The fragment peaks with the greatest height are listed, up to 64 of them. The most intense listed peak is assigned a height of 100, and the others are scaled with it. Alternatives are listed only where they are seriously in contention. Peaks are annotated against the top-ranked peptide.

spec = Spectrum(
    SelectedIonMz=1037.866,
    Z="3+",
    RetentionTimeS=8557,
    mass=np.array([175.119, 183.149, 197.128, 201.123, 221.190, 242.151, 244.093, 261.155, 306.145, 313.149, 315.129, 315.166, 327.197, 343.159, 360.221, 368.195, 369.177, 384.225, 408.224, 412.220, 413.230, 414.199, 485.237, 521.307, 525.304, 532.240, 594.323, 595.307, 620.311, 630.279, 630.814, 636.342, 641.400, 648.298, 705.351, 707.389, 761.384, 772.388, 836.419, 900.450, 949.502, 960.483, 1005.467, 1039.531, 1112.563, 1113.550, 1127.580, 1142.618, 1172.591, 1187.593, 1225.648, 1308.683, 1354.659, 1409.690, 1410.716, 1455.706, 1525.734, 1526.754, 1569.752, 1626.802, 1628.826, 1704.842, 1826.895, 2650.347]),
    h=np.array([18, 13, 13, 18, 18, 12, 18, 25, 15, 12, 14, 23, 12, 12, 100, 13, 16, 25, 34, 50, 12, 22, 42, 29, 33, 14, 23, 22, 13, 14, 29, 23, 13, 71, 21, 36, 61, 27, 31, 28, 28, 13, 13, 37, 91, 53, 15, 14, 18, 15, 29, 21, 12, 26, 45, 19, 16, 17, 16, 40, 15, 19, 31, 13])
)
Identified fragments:
mz,ion
1112.563,y9
648.298,b7
761.384,b8
412.220,internal PTNV
1410.716,y12
485.237,b6
1626.802,y14
408.224,y3
525.304,internal PTNVI
836.419,y7
1826.895,y16
521.307,y4
1225.648,y10
949.502,y8
261.155,y2
636.342,y5
315.166,a4
414.199,b5
201.123,internal IS
1172.591,b12
244.093,b3
1525.734,y13
1127.580,y20²⁺
306.145,internal AAY
630.279,b7-H2O
343.159,b4
242.151,internal QI
313.149,internal PTN
Possible sequences:
- AGDVAAYIPTNVISITDGQIYLEADLFNK, 99%
Mods: none | Molecular formula: C141H219N33O46 | Calculated mass: 3110.5812 Da | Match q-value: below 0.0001 | Protein: ATP synthase subunit alpha (atpA, O66907) | Taxon: Aquifex aeolicus | Neutral mass: 3110.576 Da

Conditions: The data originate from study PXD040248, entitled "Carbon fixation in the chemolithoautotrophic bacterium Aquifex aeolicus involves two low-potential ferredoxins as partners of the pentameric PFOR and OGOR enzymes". The biological material was derived from Aquifex aeolicus. Peptides were produced with trypsin as the protease. Which instrument and fragmentation? Q Exactive and HCD.